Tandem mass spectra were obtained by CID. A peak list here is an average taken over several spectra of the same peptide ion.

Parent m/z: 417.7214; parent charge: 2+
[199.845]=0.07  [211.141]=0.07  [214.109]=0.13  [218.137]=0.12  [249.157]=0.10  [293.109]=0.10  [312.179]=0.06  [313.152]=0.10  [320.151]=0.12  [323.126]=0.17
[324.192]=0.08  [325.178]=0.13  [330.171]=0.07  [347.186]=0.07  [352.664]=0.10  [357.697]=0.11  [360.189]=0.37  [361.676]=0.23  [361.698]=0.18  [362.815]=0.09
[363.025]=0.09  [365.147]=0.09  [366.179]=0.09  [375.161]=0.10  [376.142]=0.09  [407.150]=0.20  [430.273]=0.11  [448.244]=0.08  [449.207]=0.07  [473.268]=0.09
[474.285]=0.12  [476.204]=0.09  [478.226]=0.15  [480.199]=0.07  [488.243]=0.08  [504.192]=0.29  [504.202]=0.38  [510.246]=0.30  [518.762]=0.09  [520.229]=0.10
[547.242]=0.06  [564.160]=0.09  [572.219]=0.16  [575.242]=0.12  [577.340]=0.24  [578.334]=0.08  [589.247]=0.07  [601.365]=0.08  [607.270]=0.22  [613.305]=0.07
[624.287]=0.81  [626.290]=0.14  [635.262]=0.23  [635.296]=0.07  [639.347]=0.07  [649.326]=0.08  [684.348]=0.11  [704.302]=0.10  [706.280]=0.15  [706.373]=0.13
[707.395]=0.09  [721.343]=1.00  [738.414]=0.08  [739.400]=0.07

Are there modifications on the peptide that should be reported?
Modifications to report: none.

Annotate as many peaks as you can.
y3 +EAK (347.186); y4 +Y (510.246); y5 +N (624.287); y6 +P (721.343); b2 +LP (211.141); b3 +N (325.178); b4 +Y (488.243); y5-NH3 (607.270); y6-NH3 (704.302); y6-NH3 2+ (352.664); int. PNY (375.161); int. NYE (407.150); int. PNYE (504.202); int. PNYEA (575.242)

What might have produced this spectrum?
{"LPNYEAK": 0.95}

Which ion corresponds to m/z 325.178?
mz=325.178; ion=b3; description=the first 3 residues (LPN), charge 1+

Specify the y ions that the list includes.
y3, y4, y5 and y6.